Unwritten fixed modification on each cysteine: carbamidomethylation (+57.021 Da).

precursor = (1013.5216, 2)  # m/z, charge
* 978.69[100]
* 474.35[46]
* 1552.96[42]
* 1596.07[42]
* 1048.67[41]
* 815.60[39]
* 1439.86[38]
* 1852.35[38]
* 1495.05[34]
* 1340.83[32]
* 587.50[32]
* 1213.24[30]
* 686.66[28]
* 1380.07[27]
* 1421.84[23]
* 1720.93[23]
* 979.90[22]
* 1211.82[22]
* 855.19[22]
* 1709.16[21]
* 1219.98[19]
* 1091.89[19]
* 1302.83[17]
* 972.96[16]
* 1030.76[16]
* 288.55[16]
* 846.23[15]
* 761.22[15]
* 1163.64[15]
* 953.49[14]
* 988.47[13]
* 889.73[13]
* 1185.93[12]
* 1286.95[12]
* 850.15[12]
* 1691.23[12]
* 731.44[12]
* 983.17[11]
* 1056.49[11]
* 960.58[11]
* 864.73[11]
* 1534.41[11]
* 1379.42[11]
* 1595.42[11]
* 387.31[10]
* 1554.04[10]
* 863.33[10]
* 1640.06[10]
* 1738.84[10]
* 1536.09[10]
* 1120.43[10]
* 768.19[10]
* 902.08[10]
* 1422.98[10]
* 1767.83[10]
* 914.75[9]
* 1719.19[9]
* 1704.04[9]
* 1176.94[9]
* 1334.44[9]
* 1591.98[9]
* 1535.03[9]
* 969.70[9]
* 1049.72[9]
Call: (+42.01)-FQLTDCQIYEVLSVIR (90%)
Modified residues: acetylation on the N-terminus
Chemical formula: C91H144N22O28S
Monoisotopic mass: 2025.0241 Da
Precursor mass error: +2.2 ppm
Share of listed intensity explained: 58%
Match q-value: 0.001
Protein: Dihydropyrimidinase-related protein 2 (DPYSL2, Q16555)
Residues: 174-189
Precursor neutral mass: 2025.029 Da
Marked peaks: y2 +IR at 288.55, y4 +SV at 474.35, y5 +L at 587.50, y6 +V at 686.66, y7 +E at 815.60, y8 +Y at 978.69, y9 +I at 1091.89, y10 +Q at 1219.98, y11 +C at 1380.07, y12 +D at 1495.05, y13 +T at 1596.07, y14 +L at 1709.16, y14++ at 855.19, b8 at 1048.67, b9 +Y at 1211.82, b10 +E at 1340.83, b11 +V at 1439.86, b12 +L at 1552.96, b13 +S at 1640.06, b8-H2O at 1030.76, b11-H2O at 1421.84, b12-H2O at 1535.03, b8 isotope at 1049.72, b11-H2O isotope at 1422.98, b12 isotope at 1554.04

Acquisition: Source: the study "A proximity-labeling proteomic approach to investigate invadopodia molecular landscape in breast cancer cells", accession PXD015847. The sample material stems from Homo sapiens. Sample details: strain: MDA-MB-231; material: cells; extract: avidin pulldown of biotinylated proteins. Digestion protease: trypsin. The peptides were measured on LTQ Orbitrap Velos. Fragments were measured at unit resolution, so match them within 0.5 m/z.